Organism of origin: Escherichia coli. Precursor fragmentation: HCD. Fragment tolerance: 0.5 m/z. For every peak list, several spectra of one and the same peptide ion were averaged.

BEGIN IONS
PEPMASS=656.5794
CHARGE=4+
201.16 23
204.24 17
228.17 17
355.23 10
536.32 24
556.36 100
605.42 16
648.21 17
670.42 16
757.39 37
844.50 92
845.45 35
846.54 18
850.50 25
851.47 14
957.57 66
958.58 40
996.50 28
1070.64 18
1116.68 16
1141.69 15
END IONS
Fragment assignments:
556.36 → y5
670.42 → y6
757.39 → y7
844.50 → y8
957.57 → y9
1070.64 → y10
1141.69 → y11
996.50 → b10
845.45 → y8 isotope
958.58 → y9 isotope
Top candidate: FTGSETSSQALSSAQAIISSNPGLNR
Assignment confidence: 0.90
Next best: nothing close
Protein match: Ribosomal RNA large subunit methyltransferase F (rlmF, P75782)
Position in protein: 130-155
Protein's organism: Escherichia coli
Residues the ladder does not order: F1-A10, L11-Q15, P22-R26